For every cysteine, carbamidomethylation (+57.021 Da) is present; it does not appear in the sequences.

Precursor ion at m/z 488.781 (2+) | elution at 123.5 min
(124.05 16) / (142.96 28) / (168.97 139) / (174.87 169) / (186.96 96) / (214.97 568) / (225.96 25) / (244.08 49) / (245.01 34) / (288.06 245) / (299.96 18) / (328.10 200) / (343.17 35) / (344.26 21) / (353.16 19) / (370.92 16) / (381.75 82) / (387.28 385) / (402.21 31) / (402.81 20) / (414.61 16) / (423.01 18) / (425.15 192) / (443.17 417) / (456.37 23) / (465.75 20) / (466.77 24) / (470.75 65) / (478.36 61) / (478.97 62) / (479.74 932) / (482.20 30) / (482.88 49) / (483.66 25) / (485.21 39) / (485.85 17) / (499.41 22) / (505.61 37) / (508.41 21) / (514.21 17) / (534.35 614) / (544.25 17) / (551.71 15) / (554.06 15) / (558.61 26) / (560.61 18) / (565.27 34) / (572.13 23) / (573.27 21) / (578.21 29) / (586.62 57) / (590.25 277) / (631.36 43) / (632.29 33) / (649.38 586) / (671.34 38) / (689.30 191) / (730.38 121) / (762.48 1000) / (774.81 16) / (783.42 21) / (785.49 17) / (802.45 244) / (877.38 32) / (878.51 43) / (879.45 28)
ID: VDLDFVLR (99%)
PTMs: none; Molecular formula: C45H73N11O13; Monoisotopic mass: 975.5389 Da; Organism: Desulfococcus multivorans; Measured neutral mass: 975.547 Da; Order taken from the database: none
Peak annotations: 186.96: a2; 214.97: b2; 288.06: y2; 328.10: b3; 381.75: y6^2+; 387.28: y3; 425.15: b4-H2O; 443.17: b4; 479.74: p-H2O^2+; 534.35: y4; 590.25: b5; 631.36: y5-H2O; 649.38: y5; 671.34: b6-H2O; 689.30: b6; 762.48: y6; 802.45: b7; 877.38: y7

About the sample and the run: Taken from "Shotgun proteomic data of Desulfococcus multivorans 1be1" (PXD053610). The sample comes from Desulfococcus multivorans DSM 2059. The sample: strain: 1be1 (DSM 2059); material: cells; extract: whole-cell lysate, tryptic digest (soluble proteins, shotgun). Protease used: trypsin. The measurements were made on Bruker Daltonics amaZon series. Fragments were measured at unit resolution, so match them within 0.5 m/z.